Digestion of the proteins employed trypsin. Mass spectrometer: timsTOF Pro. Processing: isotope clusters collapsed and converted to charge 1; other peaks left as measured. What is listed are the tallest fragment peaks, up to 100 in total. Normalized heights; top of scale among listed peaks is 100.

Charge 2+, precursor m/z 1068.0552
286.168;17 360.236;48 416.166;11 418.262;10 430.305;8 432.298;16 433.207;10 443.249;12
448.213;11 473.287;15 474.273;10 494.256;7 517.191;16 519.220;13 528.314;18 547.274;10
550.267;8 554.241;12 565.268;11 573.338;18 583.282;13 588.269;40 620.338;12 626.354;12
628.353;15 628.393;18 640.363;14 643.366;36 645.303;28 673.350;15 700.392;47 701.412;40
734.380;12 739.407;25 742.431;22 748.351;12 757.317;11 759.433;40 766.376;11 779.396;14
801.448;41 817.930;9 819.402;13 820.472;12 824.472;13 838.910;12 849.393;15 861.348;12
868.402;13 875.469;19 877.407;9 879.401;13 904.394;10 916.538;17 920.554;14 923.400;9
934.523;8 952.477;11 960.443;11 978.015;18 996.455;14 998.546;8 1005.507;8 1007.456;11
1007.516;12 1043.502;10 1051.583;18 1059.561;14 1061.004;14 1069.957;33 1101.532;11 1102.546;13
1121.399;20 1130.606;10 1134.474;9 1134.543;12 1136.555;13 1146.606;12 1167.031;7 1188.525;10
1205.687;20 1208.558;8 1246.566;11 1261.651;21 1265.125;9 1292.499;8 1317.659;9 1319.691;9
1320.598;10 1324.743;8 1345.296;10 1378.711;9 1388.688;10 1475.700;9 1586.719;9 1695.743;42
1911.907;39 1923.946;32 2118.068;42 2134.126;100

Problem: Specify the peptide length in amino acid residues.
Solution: Peptide length = 20 residues.

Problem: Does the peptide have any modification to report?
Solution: Negative.

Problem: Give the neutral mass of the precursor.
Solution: 2134.096 Da, where the mass equals 2 times (m/z − 1.00728).

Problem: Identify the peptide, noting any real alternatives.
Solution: VLFVNSVDMESLTGPQAISK (0.99)

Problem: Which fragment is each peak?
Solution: 418.262 (y4), 528.314 (y5-H2O), 573.338 (b5), 626.354 (y6-NH3), 643.366 (y6), 700.392 (y7), 759.433 (b7), 801.448 (y8), 838.910 (y16^2), 1005.507 (b9), 1059.561 (prec-NH3^2), 1130.606 (y11), 1134.543 (b10), 1261.651 (y12), 1317.659 (b12-NH3), 1475.700 (b14-NH3)